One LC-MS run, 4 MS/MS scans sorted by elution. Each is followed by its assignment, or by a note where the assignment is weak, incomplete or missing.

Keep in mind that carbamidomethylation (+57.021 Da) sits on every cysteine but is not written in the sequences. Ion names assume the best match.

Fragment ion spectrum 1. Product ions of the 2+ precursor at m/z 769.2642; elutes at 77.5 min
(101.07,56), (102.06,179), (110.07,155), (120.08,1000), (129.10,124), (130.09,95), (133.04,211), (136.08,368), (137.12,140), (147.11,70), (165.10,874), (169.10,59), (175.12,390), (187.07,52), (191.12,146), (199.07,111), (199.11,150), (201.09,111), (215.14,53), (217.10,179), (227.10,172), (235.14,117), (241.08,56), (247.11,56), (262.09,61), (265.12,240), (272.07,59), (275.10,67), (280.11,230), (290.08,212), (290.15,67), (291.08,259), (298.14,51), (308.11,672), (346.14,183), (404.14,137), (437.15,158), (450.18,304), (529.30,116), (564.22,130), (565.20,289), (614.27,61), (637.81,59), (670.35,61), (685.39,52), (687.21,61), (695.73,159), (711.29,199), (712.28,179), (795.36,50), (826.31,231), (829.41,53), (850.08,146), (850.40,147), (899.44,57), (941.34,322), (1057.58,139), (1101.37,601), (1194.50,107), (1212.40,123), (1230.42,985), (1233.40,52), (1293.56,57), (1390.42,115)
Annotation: imm(F) = 120.08, y9+ = 1230.42, b2+ = 308.11, y8+ = 1101.37, y1+ = 175.12, y7+ = 941.34, y3+ = 450.18, y6+ = 826.31, a2+ = 280.11, internal-CE = 290.08, imm(C(cam)) = 133.04, y5+ = 711.29, imm(E) = 102.06, y10++ = 695.73, b3+ = 437.15, y4+ = 564.22, y9-H2O+ = 1212.40, y2+ = 290.15, internal-CE-CO = 262.09, y10-NH3++ = 687.21, internal-CE-H2O = 272.07
Peptide matches:
1. FCECDN[Deamidated]FNCDR, leaning
2. FCECDNFN[Deamidated]CDR, doubtful

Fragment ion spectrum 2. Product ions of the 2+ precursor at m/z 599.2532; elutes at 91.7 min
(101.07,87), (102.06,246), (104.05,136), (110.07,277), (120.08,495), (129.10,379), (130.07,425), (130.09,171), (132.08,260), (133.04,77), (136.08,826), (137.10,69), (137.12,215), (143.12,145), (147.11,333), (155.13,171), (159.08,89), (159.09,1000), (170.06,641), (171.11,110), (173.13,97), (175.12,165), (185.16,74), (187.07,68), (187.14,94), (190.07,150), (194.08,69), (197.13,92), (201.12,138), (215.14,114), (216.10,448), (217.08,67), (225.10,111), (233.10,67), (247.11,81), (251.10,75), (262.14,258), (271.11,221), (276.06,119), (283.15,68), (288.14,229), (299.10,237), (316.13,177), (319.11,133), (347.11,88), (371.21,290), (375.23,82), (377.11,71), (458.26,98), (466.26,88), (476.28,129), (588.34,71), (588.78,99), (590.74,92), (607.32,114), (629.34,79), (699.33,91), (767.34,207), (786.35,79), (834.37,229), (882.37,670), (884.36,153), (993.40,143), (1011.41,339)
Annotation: imm(W) = 159.09, y7+ = 882.37, y1-H2O+ = 129.10, y8+ = 1011.41, y1+ = 147.11, y2+ = 262.14, imm(E) = 102.06, a2+ = 288.14, y6+ = 767.34, b2+ = 316.13, y1-NH3+ = 130.09, y8-H2O+ = 993.40, imm(M) = 104.05, y4+ = 476.28, y5+ = 607.32, y4-H2O+ = 458.26, parent-NH3++ = 590.74, y3+ = 375.23, imm(C(cam)) = 133.04
Peptide matches:
1. WEN[Deamidated]CMTIDK, confident

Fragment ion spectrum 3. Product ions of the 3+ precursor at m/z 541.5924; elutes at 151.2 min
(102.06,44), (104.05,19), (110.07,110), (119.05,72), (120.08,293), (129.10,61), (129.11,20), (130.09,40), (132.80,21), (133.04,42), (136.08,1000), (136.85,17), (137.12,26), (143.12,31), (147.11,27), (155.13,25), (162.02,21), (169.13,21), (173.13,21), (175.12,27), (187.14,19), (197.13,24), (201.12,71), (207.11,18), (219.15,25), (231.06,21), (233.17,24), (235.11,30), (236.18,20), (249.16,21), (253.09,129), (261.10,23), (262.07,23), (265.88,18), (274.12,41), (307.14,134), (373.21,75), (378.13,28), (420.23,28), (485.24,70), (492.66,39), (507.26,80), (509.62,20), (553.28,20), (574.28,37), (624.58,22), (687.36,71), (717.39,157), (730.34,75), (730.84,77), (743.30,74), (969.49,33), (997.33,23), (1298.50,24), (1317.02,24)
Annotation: imm(Y) = 136.08, imm(F) = 120.08, y6+ = 717.39, y2+ = 307.14, internal-HD = 253.09, imm(H) = 110.07, y4+ = 507.26, y12++ M+1 = 730.84, y12++ = 730.34, internal-LS = 201.12, y8++ = 485.24, y1-H2O+ = 129.10, imm(C(cam)) = 133.04, internal-LC = 274.12, y1-NH3+ = 130.09, y8+ = 969.49, y3+ = 420.23, internal-N[Deamidated]DF = 378.13, y1+ = 147.11, b2-NH3+ = 262.07, internal-N[Deamidated]D = 231.06, internal-LS-CO = 173.13
Peptide matches:
1. YN[Deamidated]DFLHDPLSLCK, confident

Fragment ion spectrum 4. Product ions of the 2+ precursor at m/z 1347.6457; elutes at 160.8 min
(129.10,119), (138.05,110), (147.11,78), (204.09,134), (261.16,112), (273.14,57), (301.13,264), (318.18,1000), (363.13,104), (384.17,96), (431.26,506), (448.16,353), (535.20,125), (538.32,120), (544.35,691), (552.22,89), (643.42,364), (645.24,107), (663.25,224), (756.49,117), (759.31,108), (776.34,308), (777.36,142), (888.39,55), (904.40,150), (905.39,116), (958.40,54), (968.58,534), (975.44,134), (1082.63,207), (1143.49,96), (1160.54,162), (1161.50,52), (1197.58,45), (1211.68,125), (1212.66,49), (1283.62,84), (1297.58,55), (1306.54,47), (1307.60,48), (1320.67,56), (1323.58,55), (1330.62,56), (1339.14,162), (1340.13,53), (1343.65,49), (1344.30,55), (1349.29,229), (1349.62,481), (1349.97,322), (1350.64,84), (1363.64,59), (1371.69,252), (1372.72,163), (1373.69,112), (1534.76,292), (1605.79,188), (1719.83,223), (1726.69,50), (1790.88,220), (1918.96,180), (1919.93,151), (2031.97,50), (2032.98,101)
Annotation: y3+ = 318.18, y5+ = 544.35, y9+ = 968.58, y4+ = 431.26, y6+ = 643.42, b3+ = 448.16, b6+ = 776.34, y13+ = 1534.76, b2+ = 301.13, y12+ = 1371.69, b5+ = 663.25, y15+ = 1719.83, y16+ = 1790.88, y10+ = 1082.63, y14+ = 1605.79, y17+ = 1918.96, parent-NH3++ = 1339.14, b7+ = 904.40, b8+ = 975.44, b4+ = 535.20, y11+ = 1211.68, internal-PDIVL = 538.32, y1-H2O+ = 129.10, y7+ = 756.49, y2+ = 261.16, b6-NH3+ = 759.31, b5-H2O+ = 645.24, internal-M[Oxidation]SQ = 363.13, b3-CH4SO+ = 384.17, b10-NH3+ = 1143.49, y1+ = 147.11, a2+ = 273.14, b11+ = 1323.58, b8-NH3+ = 958.40, b14+ = 1726.69, b11-NH3+ = 1306.54, y21++ = 1197.58
Peptide matches:
1. NWM[Oxidation]SQLQANAYCENPDIVLIGNK, confident

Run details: Organism(s): Homo sapiens. Conditions of this sample: material: FFPE prostate tissue; extract: whole cell protein extract; method: super-SILAC spike-in, SAX fractionation, Q Exactive. The proteins were cleaved with trypsin. Fragmentation type: HCD.